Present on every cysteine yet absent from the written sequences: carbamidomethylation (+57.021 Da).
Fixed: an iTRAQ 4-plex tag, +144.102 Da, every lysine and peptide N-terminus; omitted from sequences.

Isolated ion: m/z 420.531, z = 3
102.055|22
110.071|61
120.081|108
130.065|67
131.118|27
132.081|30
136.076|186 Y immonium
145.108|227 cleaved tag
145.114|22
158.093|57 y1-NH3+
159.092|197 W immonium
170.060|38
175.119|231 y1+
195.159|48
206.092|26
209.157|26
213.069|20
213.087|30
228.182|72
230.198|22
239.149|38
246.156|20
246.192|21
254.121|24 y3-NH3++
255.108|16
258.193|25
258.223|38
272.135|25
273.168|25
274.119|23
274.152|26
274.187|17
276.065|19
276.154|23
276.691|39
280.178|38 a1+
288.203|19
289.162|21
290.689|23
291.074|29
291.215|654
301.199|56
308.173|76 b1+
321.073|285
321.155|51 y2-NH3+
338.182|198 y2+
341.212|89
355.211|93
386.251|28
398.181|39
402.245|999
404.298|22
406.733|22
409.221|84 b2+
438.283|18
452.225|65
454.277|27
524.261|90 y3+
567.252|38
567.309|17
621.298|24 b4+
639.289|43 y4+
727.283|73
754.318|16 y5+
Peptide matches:
  YTPDDWYR, probability 99%
Modified residues: only the fixed ones | Calculated mass: 1258.5740 Da | Explained intensity: 30% | Cleavages seen: 7 of 7 | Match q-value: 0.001 | From protein: Tektin-3 (Tekt3, Q6X6Z7) | Taxon: Mus musculus | Observed mass: 1258.571 Da

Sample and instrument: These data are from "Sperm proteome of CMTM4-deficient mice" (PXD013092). The analysed material came from Mus musculus. Sample conditions: material: sperm; itraq mix: Cmtm4 knockout and wild type. Cleaved with trypsin. These spectra were measured on Q Exactive.